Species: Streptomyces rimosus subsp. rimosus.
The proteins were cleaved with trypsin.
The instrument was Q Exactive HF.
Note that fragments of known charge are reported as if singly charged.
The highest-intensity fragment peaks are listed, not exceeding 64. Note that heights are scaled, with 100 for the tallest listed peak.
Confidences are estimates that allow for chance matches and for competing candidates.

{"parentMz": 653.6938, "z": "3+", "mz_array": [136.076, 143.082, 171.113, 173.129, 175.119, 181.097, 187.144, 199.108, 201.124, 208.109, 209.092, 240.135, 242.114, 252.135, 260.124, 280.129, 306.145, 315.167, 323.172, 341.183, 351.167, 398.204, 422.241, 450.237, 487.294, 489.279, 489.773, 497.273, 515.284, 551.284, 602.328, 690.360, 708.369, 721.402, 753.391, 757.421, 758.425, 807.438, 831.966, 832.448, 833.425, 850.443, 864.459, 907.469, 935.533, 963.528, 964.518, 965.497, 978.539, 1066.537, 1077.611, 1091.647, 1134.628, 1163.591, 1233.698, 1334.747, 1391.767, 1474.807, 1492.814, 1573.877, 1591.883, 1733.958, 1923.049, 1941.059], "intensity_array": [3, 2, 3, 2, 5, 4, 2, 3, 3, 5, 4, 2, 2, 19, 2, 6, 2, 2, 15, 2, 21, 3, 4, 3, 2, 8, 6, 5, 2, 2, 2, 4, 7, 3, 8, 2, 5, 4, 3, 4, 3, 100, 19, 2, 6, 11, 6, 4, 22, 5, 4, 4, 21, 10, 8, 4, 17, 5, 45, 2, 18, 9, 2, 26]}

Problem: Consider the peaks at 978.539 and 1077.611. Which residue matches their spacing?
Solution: The interval measures 99.072 and matches valine (V), residue mass 99.068.

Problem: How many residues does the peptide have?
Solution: The peptide has 20 residues.

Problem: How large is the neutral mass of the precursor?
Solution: It is 1958.060 Da, since (m/z − 1.00728) × 3 gives that value.

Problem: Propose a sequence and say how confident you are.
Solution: QPAAVTGTVGVKPTYGAVSR
Confidence in the match: 0.99

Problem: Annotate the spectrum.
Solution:
mz,ion
136.08,imm. Y
143.08,int AA
171.11,int AV
173.13,int VT-28
175.12,y(1)
181.10,int PT-18
199.11,int PT
201.12,int VT
208.11,b(2)-18
209.09,b(2)-17
240.14,int PAA
242.11,int TGT-18
260.12,int TGT
280.13,b(3)-17
315.17,int GTVG
351.17,b(4)-17
450.24,b(5)-17
489.28,y(5)
489.77,y(9)^2
497.27,int PAAVTG
551.28,b(6)-17
708.37,b(8)-18
753.39,y(7)
807.44,b(9)-18
831.97,y(17)^2
850.44,y(8)
864.46,b(10)-18
963.53,b(11)-18
964.52,b(11)-17
978.54,y(9)
1077.61,y(10)
1134.63,y(11)
1233.70,y(12)
1334.75,y(13)
1391.77,y(14)
1474.81,y(15)-18
1492.81,y(15)
1573.88,y(16)-18
1591.88,y(16)
1733.96,y(18)

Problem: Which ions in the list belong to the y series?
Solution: y1, y5, y7, y8, y9, y10, y11, y12, y13, y14, y15, y16, y17 and y18.

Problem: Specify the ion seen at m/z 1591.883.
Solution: m/z 1591.883, ion y(16), the last 16 residues (VTGTVGVKPTYGAVSR), charge 1+.

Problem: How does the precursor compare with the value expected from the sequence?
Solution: The calculated m/z equals 653.6935; accordingly, the error equals +0.5 ppm.